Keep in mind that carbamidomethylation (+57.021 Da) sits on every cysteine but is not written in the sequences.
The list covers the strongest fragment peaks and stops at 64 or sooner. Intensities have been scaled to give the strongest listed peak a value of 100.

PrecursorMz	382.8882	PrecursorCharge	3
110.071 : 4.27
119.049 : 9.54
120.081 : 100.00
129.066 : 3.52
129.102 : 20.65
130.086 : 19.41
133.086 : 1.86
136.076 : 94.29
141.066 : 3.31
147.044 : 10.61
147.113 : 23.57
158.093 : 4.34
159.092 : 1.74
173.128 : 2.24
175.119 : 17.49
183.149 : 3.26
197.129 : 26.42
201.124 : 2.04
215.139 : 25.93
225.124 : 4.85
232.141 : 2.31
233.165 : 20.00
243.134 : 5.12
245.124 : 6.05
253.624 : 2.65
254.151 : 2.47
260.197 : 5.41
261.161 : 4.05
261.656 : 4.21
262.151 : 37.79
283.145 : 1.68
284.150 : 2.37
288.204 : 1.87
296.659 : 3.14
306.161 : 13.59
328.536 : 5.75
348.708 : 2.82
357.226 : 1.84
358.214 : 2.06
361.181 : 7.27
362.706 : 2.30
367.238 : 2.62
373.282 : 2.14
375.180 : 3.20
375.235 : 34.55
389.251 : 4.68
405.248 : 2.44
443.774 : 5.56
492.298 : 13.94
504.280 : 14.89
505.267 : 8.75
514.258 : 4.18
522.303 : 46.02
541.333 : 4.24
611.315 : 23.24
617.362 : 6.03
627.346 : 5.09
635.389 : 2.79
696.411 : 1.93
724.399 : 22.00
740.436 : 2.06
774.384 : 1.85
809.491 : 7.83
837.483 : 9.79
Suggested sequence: YPIREDLLK
Match confidence: very high
Molecular formula: C53H87N13O15
Calculated monoisotopic mass: 1145.6445 Da
Matched intensity: 33%
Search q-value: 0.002
Source protein: Deoxyribose-phosphate aldolase (DERA, Q9Y315)
Position in protein: 77-85
Organism: Homo sapiens
Precursor neutral mass: 1145.643 Da
Peaks accounted for:
129.102  y1-H2O
130.086  y1-NH3
136.076  imm. Y
147.113  y1
260.197  y2
328.536  y8(3+)
373.282  y3
443.774  y7(2+)
492.298  y8(2+)
611.315  PIRED internal
617.362  y5
724.399  PIREDL internal
774.384  b6

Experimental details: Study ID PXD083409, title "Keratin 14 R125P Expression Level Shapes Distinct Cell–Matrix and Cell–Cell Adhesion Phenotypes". The origin of the sample is Homo sapiens. Digestion protease: trypsin. Measurements were performed with Q Exactive HF as the instrument.